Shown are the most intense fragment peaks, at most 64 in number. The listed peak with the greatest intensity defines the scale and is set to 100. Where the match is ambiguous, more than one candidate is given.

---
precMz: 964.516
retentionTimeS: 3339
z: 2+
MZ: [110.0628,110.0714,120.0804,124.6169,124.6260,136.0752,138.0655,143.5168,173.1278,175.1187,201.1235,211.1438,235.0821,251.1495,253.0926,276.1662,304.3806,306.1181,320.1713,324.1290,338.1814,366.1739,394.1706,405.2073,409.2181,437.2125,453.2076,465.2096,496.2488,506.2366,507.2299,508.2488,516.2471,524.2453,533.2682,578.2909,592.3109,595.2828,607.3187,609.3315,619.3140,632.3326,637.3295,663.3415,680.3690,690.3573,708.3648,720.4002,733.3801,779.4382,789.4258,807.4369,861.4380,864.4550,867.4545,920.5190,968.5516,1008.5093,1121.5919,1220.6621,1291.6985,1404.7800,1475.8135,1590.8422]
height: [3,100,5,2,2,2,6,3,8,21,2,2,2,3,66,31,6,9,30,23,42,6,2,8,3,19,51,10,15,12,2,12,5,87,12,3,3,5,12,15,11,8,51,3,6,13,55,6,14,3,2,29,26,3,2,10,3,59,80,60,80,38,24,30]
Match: unassigned
Precursor neutral mass: 1927.017 Da

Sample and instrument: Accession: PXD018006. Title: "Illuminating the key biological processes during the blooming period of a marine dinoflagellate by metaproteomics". The sample originates from Prorocentrum donghaiense. Trypsin digestion, Strata-X C18 desalting, high-pH reversed-phase fractionation into 10 fractions, each analysed twice by nano-LC-MS/MS on a Q Exactive HF, data-dependent top-30 acquisition, label-free. The sample: material: cells (field phytoplankton); setting: coastal sea, dinoflagellate bloom area; extract: tryptic peptides, high-pH reversed-phase fraction. Proteins were cut into peptides with trypsin. Recorded with HCD fragmentation (instrument: Q Exactive HF).